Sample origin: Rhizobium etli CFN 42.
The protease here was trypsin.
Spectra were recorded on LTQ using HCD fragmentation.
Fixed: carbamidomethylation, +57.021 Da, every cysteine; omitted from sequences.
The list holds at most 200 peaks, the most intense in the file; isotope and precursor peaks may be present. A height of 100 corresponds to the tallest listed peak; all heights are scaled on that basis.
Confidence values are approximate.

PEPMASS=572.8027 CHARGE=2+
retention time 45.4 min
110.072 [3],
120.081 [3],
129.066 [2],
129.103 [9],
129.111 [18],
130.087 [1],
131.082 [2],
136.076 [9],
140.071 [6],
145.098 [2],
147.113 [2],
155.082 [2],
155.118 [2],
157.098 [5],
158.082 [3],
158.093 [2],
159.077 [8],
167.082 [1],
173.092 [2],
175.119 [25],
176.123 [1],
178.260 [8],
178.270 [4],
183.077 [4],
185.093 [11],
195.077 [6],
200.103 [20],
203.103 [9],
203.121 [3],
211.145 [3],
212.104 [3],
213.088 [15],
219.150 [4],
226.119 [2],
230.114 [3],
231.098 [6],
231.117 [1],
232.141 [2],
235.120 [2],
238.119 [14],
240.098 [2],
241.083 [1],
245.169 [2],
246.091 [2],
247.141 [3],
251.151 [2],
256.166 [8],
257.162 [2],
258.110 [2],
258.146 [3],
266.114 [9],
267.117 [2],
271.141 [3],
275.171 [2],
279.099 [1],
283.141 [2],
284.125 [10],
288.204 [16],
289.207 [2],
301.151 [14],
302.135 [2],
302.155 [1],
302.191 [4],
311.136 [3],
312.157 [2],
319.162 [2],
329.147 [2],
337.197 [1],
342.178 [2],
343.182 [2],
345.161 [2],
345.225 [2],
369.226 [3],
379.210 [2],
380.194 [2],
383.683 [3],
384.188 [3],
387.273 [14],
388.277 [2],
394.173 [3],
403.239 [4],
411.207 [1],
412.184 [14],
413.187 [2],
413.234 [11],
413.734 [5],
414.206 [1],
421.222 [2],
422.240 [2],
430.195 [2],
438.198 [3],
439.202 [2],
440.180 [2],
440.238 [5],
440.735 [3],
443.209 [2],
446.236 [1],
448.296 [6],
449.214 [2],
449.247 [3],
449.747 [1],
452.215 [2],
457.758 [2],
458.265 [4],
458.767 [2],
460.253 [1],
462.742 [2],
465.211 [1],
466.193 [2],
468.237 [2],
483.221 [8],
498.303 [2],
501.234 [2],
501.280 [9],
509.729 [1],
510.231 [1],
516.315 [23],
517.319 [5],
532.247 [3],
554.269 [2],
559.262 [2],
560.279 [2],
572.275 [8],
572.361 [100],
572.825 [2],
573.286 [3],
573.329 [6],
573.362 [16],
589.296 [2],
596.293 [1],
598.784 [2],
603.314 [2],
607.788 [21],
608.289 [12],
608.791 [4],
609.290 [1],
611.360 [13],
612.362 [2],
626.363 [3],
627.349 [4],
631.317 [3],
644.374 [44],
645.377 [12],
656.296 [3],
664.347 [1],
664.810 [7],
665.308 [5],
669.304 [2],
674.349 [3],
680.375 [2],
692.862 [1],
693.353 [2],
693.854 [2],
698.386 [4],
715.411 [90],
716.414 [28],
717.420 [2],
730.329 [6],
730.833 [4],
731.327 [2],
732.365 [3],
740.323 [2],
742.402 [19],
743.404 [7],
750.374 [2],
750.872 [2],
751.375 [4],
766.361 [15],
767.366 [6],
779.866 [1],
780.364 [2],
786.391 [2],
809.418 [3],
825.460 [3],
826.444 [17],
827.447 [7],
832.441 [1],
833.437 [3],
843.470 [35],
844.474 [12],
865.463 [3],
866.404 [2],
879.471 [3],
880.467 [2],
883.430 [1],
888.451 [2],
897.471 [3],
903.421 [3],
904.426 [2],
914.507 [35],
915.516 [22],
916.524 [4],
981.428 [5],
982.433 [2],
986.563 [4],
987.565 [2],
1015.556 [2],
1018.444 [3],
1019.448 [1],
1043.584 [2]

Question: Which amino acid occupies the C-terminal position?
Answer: Arginine, written R.

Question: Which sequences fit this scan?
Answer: ETAQAQEVIR
Certainty: 99%

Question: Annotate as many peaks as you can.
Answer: 145.098 int TA-CO | 155.082 int TA-H2O | 158.093 y1-NH3 | 173.092 int TA | 175.119 y1 | 176.123 y1 iso1 | 200.103 int AQ | 203.103 a2 | 213.088 b2-H2O | 230.114 int QE-CO | 231.098 b2 | 240.098 int QE-H2O | 258.110 int QE | 271.141 int AQA | 283.141 int TAQ-H2O | 284.125 b3-H2O | 288.204 y2 | 289.207 y2 iso1 | 301.151 int TAQ | 302.135 b3 | 302.155 int TAQ iso1 | 311.136 int AQE-H2O | 329.147 int AQE | 387.273 y3 | 388.277 y3 iso1 | 412.184 b4-H2O | 413.187 b4-H2O iso1 | 413.234 y7-H2O++ | 413.734 y7-H2O++ iso1 | 422.240 y7++ | 430.195 b4 | 449.247 y8-NH3++ | 449.747 y8-NH3++ iso1 | 457.758 y8++ | 483.221 b5-H2O | 498.303 y4-H2O | 501.234 b5 | 516.315 y4 | 517.319 y4 iso1 | 626.363 y5-H2O | 627.349 y5-NH3 | 644.374 y5 | 645.377 y5 iso1 | 698.386 y6-NH3 | 715.411 y6 | 716.414 y6 iso1 | 717.420 y6 iso2 | 740.323 b7-H2O | 825.460 y7-H2O | 826.444 y7-NH3 | 827.447 y7-NH3 iso1 | 843.470 y7 | 844.474 y7 iso1 | 914.507 y8 | 915.516 y8 iso1 | 916.524 y8 iso2 | 1015.556 y9

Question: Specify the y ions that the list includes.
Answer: y1, y2, y3, y4, y5, y6, y7, y8 and y9.